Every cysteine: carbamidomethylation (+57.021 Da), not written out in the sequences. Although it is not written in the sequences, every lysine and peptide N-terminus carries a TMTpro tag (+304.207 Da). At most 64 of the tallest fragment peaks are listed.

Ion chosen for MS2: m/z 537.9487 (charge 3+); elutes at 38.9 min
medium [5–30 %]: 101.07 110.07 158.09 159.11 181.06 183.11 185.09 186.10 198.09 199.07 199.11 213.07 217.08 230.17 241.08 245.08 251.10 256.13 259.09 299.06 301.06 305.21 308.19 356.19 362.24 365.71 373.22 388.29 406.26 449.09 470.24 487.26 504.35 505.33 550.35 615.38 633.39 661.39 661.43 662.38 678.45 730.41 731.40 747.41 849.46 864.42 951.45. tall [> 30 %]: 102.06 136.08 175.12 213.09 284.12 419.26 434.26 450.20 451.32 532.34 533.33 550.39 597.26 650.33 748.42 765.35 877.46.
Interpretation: EVQSVDYNPTR - 99%
PTMs: only the fixed ones
Theoretical neutral mass: 1610.8225 Da
Matched intensity: 46%
From protein: Peroxisome biogenesis protein 7 (PEX7, Q9XF57)
Organism: Arabidopsis thaliana
Order taken from the database: P9-T10
Fragment annotation: 101.07 is immonium Q; 102.06 is immonium E; 136.08 is immonium Y; 158.09 is y1-NH3; 175.12 is y1; 305.21 is tag ion; 356.19 is y3-NH3; 373.22 is y3; 406.26 is a1; 434.26 is b1; 470.24 is y4-NH3; 487.26 is y4; 505.33 is a2; 533.33 is b2; 633.39 is a3; 650.33 is y5; 661.39 is b3; 730.41 is b4-H2O; 748.42 is b4; 765.35 is y6; 864.42 is y7; 951.45 is y8

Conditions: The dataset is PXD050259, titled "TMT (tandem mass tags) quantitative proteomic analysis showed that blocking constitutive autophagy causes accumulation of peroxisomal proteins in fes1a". Species of origin: Arabidopsis thaliana. Sample details: material: seedlings; medium: MS solid medium. The digest was prepared with trypsin. The measurements used Q Exactive HF as the mass spectrometer and HCD for fragmentation.